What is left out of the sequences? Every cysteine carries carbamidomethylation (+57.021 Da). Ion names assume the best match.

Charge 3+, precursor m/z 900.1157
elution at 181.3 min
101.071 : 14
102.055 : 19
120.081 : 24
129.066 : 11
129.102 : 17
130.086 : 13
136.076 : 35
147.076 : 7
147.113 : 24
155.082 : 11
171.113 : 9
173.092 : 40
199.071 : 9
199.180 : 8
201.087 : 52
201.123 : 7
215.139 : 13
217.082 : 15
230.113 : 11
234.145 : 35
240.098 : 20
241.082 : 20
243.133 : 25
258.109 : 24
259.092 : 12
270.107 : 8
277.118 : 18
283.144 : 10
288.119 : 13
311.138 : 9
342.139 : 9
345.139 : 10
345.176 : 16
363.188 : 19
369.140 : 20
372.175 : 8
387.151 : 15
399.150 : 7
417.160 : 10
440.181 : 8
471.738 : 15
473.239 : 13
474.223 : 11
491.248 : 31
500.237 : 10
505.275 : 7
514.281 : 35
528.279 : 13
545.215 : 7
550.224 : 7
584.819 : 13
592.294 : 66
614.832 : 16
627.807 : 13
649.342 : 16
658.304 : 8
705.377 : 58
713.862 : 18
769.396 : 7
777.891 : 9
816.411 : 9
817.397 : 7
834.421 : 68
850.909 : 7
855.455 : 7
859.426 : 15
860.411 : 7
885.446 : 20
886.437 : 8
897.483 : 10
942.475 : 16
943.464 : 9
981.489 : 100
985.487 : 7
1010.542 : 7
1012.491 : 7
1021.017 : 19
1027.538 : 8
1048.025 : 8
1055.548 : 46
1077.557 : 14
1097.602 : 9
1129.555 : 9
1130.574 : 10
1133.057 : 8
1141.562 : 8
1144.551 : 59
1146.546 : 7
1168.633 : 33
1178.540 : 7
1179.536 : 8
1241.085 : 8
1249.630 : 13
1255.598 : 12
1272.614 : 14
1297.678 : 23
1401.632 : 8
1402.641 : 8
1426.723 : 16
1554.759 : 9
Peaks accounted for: 101.071: imm. Q | 102.055: imm. E | 120.081: imm. F | 129.102: y1-H2O | 130.086: y1-NH3 | 136.076: imm. Y | 147.113: y1 | 171.113: internal GL | 173.092: a2 | 199.071: internal ES-H2O | 201.087: b2 | 215.139: internal LT | 217.082: internal ES | 230.113: internal TQ | 234.145: y2 | 240.098: internal EQ-H2O | 241.082: internal EE-H2O | 243.133: internal LE | 258.109: internal EQ | 259.092: internal EE | 270.107: b3-H2O | 277.118: internal FE | 283.144: internal YF-CO | 288.119: b3 | 311.138: internal YF | 345.139: internal SEQ | 345.176: y3-H2O | 363.188: y3 | 369.140: internal EEQ-H2O | 372.175: internal LEE | 387.151: internal EEQ | 399.150: b4-H2O | 417.160: b4 | 440.181: internal YFE | 471.738: b9^2+ | 473.239: y4-H2O | 474.223: y4-NH3 | 491.248: y4 | 500.237: internal LEEQ | 528.279: b10^2+ | 545.215: b5 | 584.819: b11^2+ | 592.294: y5 | 627.807: y10-H2O^2+ | 649.342: b12^2+ | 658.304: b6 | 705.377: y6 | 713.862: b13^2+ | 777.891: b14^2+ | 816.411: y7-H2O | 817.397: y7-NH3 | 834.421: y7 | 850.909: b15-NH3^2+ | 859.426: b15^2+ | 885.446: b8 | 942.475: b9 | 981.489: y8 | 985.487: y16^2+ | 1012.491: y17-NH3^2+ | 1021.017: y17^2+ | 1055.548: b10 | 1077.557: y18^2+ | 1144.551: y9 | 1168.633: b11 | 1249.630: y21^2+ | 1255.598: y10-NH3 | 1272.614: y10 | 1297.678: b12 | 1426.723: b13 | 1554.759: b14
Leading candidate: AESEQLARGLLEEQYFELTQESK
ID confidence: 99%
Molecular formula: C117H184N30O43
Monoisotopic mass: 2697.3134 Da
Error: +4.4 ppm
Matched intensity: 84%
Backbone bonds with an ion: 21 of 22
Protein: Rho-associated protein kinase 1 (ROCK1, Q13464)
Location: 899-921

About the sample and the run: Taxon: Homo sapiens. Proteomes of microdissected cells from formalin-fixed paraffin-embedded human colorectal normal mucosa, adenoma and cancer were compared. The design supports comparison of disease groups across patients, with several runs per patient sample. Protease: trypsin. Note that fragmentation was by HCD.